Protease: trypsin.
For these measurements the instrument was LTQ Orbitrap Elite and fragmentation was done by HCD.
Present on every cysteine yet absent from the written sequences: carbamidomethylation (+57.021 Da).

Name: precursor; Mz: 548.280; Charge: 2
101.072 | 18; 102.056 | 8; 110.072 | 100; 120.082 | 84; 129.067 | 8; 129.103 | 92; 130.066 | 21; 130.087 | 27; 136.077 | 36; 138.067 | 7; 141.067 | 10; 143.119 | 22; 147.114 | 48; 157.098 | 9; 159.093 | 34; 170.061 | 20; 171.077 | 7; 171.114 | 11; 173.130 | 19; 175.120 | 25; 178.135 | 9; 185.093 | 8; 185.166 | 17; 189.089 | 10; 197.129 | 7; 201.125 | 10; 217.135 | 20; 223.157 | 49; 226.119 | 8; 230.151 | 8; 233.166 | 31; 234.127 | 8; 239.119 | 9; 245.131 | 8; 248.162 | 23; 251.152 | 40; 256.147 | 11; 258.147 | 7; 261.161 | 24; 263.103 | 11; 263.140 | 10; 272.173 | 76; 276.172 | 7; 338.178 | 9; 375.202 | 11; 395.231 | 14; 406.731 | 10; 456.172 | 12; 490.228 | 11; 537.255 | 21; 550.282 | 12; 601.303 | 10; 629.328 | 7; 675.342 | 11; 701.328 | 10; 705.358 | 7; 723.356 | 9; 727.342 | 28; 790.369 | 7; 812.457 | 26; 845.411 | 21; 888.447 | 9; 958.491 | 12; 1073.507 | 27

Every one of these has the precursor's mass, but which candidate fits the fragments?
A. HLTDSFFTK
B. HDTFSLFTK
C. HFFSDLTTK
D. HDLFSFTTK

HLTDSFFTK, option A.

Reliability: 0.99
Matched peaks: 110.072 (imm. H); 129.103 (y1-H2O); 120.082 (imm. F); 223.157 (a2); 147.114 (y1); 251.152 (b2); 130.087 (y1-NH3); 248.162 (y2); 845.411 (y7); 395.231 (y3); 958.491 (y8); 263.140 (y4-NH3²⁺); 701.328 (b6); 230.151 (y2-H2O); 629.328 (y5)